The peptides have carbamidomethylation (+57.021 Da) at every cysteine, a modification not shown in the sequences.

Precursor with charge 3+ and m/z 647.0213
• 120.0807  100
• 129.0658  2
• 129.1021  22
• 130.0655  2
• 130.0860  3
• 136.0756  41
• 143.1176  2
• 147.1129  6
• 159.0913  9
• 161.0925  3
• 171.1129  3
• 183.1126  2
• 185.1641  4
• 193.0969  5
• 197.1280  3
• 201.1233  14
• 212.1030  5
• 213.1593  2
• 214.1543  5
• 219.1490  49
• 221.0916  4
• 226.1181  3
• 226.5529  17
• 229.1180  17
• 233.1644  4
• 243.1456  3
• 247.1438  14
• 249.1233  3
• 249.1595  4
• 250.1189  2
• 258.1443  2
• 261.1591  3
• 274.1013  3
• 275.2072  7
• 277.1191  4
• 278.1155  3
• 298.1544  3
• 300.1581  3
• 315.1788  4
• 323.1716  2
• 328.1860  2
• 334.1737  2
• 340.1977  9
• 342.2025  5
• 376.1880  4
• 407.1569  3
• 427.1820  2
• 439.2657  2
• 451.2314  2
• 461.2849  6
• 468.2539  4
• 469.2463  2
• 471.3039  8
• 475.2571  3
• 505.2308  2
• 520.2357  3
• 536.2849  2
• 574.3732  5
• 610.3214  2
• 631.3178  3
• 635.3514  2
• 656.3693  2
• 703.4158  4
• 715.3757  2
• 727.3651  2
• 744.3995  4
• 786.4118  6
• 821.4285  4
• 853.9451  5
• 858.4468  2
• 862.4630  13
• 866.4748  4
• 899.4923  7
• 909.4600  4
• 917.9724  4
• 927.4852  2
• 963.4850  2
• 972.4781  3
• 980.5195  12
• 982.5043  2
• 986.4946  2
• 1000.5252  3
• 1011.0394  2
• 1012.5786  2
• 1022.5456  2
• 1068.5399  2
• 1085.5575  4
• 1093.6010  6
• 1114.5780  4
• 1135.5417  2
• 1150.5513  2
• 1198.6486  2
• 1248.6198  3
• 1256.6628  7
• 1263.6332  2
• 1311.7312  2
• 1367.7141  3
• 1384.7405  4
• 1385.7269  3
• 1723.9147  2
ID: QISDAILDAIIAEDPKAR [90%]
Modifications: none; Chemical formula: C84H143N23O29; Calculated mass: 1938.0422 Da; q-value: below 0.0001; Precursor neutral mass: 1938.042 Da
Marked peaks: {"y4": 471.30, "y6": 715.38, "y7": 786.41, "y8": 899.49, "y9": 1012.58, "y11": 1198.65, "y12": 1311.73, "y12++": 656.37, "b9": 927.49, "b4-NH3": 427.18, "b6-H2O": 610.32, "b9-H2O": 909.46, "b10-H2O": 1022.55, "a2": 214.15}

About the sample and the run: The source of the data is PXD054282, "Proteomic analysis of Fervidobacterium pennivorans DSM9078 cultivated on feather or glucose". The origin of the sample is Fervidobacterium pennivorans DSM 9078. Sample conditions: strain: DSM 9078; genome: CP003260. Proteolytic enzyme: trypsin. Instrument = Orbitrap Exploris 480.